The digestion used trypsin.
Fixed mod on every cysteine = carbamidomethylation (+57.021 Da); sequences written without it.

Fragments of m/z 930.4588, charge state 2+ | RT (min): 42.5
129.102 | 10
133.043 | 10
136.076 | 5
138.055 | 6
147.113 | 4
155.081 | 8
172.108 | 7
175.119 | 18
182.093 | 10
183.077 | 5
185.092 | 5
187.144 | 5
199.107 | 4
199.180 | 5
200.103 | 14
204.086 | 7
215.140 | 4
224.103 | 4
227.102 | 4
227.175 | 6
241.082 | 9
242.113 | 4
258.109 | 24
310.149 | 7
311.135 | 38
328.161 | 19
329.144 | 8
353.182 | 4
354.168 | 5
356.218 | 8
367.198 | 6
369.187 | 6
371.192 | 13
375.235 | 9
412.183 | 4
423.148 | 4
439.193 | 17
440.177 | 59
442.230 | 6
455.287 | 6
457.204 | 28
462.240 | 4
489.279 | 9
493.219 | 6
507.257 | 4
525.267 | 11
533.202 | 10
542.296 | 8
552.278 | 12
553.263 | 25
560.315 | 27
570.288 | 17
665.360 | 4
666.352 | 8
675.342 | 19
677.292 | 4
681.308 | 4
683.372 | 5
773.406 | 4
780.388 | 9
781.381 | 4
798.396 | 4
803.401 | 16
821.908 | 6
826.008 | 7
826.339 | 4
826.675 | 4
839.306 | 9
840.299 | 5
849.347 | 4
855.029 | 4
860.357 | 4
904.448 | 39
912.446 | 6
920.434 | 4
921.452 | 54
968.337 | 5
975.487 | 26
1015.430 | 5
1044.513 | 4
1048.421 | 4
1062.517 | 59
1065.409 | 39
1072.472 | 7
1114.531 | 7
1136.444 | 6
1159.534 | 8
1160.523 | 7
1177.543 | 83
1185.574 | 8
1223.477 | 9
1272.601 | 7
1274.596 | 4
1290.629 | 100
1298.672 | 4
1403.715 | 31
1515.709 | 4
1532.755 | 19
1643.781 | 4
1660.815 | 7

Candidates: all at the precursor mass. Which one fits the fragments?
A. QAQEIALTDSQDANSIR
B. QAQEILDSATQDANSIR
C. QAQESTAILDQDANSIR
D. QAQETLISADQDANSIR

B.

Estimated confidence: 99%
Assigned peaks: y1 = 175.119; y3 = 375.235; y4 = 489.279; y5 = 560.315; y6 = 675.342; y7 = 803.401; y8 = 904.448; y9 = 975.487; y10 = 1062.517; y11 = 1177.543; y12 = 1290.629; y13 = 1403.715; y14 = 1532.755; y15 = 1660.815; b2 = 200.103; b3 = 328.161; b4 = 457.204; b5 = 570.288; b6 = 683.372; b7 = 798.396; b11 = 1185.574; y10-H2O = 1044.513; y11-H2O = 1159.534; y11-NH3 = 1160.523; y15-NH3 = 1643.781; y15-H2O(2+) = 821.908; b2-H2O = 182.093; b2-NH3 = 183.077; b3-H2O = 310.149; b3-NH3 = 311.135; b4-H2O = 439.193; b4-NH3 = 440.177; b5-H2O = 552.278; b5-NH3 = 553.263; b6-H2O = 665.360; b6-NH3 = 666.352; b7-H2O = 780.388; a2 = 172.108; a5 = 542.296; precursor-H2O(2+) = 921.452; int IL-CO = 199.180; int IL = 227.175; int QE = 258.109; int AQE = 329.144; int QEI-H2O = 353.182; int EIL = 356.218; int QEI = 371.192; int AQEI = 442.230